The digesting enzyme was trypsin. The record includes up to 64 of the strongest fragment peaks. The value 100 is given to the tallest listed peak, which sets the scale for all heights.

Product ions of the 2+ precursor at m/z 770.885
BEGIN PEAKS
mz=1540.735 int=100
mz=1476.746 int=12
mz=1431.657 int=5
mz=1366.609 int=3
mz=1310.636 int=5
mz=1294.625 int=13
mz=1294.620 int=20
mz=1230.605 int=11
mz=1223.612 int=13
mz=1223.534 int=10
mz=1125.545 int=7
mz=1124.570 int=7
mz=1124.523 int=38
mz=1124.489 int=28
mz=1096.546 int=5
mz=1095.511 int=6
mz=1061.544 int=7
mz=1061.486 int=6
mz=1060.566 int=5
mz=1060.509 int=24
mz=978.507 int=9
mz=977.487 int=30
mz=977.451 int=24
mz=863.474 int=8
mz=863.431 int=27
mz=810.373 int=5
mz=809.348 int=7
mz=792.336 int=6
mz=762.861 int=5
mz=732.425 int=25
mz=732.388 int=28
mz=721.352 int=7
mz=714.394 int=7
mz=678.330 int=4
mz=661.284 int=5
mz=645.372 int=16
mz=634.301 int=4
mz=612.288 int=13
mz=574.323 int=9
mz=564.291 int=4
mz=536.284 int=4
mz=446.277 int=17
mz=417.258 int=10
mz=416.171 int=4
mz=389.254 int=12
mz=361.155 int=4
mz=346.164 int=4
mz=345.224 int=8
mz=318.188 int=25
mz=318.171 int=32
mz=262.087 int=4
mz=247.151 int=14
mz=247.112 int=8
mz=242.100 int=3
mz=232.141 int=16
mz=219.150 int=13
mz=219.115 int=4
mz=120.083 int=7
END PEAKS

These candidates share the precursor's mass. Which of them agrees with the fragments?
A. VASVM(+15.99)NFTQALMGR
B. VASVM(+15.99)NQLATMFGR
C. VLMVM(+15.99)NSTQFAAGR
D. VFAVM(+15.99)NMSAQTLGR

Answer: D

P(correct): 99%
Explained peaks:
  1124.52 y10
  977.49 y9
  732.39 y7
  863.43 y8
  446.28 y4
  645.37 y6
  232.14 y2
  1294.63 y12
  219.15 a2
  612.29 y11++
  389.25 a4
  417.26 b4
  574.32 y5
  345.22 y3
  714.39 y7-H2O
  721.35 y13++
  120.08 Imm-F
  792.34 b7-NH3
  1095.51 b10
  564.29 b5
  678.33 b6
  361.16 int. VM(+15.99)N